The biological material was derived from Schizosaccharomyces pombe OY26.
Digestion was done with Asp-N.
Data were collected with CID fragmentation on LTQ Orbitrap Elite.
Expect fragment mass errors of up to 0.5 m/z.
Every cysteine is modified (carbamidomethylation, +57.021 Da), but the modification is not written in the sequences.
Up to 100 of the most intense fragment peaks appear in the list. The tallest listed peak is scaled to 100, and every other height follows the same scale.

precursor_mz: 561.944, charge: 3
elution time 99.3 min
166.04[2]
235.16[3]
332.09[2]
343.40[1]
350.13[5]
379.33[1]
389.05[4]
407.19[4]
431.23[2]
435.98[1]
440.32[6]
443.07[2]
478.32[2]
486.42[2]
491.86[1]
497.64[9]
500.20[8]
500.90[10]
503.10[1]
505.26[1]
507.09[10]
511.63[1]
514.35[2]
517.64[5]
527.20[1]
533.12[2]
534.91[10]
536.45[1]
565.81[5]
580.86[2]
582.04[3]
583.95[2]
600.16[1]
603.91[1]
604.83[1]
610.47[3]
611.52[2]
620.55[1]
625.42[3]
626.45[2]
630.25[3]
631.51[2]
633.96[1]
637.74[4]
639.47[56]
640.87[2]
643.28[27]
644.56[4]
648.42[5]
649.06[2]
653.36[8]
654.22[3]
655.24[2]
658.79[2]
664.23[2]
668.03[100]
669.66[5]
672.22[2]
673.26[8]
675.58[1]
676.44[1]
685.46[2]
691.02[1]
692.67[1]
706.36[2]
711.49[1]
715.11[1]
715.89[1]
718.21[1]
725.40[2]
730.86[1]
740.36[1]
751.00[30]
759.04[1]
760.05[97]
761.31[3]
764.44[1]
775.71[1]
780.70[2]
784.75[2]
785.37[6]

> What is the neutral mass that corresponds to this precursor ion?
1682.810 Da, calculated as (m/z − 1.00728) × 3.

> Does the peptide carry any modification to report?
No reportable modification.

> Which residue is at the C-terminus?
That is phenylalanine (F).

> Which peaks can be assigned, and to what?
mz,ion
166.04,y1 +F
350.13,y3 +PS
407.19,y4 +G
500.20,b8(2+)
565.81,b9(2+) +M
639.47,b10(2+) +F
668.03,b11(2+) +G
760.05,b13(2+) +PS
507.09,b13(3+)
235.16,y2-H2O
332.09,y3-H2O
751.00,b13-H2O(2+)

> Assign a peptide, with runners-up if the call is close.
DRLSREIEMFGPSF (very high)

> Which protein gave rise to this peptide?
Putative leucine--tRNA ligase, cytoplasmic (lrs1, Q10490), residues 123 to 136.

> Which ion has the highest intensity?
m/z 668.03 is labelled b11(2+), which refers to the first 11 residues (DRLSREIEMFG), charge 2+.

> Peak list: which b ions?
b8, b9, b10, b11 and b13.